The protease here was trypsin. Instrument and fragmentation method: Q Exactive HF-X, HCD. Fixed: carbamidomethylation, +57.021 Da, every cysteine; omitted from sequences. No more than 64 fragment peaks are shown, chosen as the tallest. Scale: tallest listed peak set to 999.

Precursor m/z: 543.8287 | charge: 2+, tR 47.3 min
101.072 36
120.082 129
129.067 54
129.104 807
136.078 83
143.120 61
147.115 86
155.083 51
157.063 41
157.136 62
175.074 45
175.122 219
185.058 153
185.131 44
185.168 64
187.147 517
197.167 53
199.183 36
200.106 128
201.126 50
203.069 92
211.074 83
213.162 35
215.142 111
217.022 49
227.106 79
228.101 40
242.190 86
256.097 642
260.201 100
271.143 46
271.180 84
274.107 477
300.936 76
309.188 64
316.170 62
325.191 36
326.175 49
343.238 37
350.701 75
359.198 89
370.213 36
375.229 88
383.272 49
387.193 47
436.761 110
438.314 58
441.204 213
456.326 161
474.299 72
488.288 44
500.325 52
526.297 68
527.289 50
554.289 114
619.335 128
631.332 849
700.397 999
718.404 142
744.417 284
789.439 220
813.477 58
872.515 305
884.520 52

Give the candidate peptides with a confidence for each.
TIKLPLMDR
Confidence in the match: good, 95%

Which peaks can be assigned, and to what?
175.122 y1; 187.147 a2; 215.142 b2; 316.170 y5^2+; 343.238 b3; 436.761 y7^2+; 438.314 b4-H2O; 456.326 b4; 631.332 y5; 744.417 y6; 872.515 y7

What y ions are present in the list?
y1, y5, y6 and y7.

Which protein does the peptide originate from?
Valine--tRNA ligase (valS, A0A291C1F8, Brochothrix thermosphacta), residues 249 to 257.

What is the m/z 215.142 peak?
Peak at m/z 215.142, assigned b2: the first 2 residues (TI), charge 1+.

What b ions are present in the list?
b2, b3 and b4.